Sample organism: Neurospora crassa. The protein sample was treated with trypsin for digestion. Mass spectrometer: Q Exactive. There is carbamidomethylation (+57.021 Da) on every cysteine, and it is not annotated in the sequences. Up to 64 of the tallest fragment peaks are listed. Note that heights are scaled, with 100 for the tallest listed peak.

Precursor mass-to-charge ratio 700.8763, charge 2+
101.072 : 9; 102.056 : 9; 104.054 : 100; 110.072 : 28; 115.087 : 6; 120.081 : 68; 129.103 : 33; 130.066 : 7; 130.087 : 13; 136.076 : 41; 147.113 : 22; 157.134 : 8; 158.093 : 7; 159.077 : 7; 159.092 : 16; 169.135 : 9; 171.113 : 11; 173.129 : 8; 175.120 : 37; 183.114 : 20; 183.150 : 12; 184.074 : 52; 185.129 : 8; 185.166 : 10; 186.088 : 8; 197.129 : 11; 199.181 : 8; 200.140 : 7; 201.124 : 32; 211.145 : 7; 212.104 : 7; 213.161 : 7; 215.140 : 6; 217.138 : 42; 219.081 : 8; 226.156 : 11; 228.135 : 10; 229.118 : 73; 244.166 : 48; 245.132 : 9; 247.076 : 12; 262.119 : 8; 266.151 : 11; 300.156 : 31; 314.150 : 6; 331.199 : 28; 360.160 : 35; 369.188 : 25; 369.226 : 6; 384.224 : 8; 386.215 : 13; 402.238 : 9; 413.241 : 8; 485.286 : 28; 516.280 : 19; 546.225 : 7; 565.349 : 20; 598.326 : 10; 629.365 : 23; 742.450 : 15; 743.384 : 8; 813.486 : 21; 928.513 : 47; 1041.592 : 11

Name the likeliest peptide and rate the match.
LDMIDALLNASPK
Match probability: 99%

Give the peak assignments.
104.054 = imm M, 229.118 = b2, 244.166 = y2, 928.513 = y9, 217.138 = internal-MI-CO, 360.160 = b3, 129.103 = y1-H2O, 201.124 = a2, 300.156 = internal-IDA, 331.199 = y3, 629.365 = y6, 147.113 = y1, 813.486 = y8, 516.280 = y5, 742.450 = y7, 130.087 = y1-NH3, 247.076 = internal-DM, 1041.592 = y10, 226.156 = y2-H2O, 228.135 = internal-LN, 402.238 = y4, 245.132 = internal-MI, 185.129 = internal-AL, 219.081 = internal-DM-CO, 384.224 = y4-H2O, 186.088 = internal-NA, 157.134 = internal-AL-CO, 413.241 = internal-IDAL, 200.140 = internal-LN-CO, 159.077 = internal-AS, 158.093 = internal-NA-CO

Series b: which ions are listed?
b2 and b3.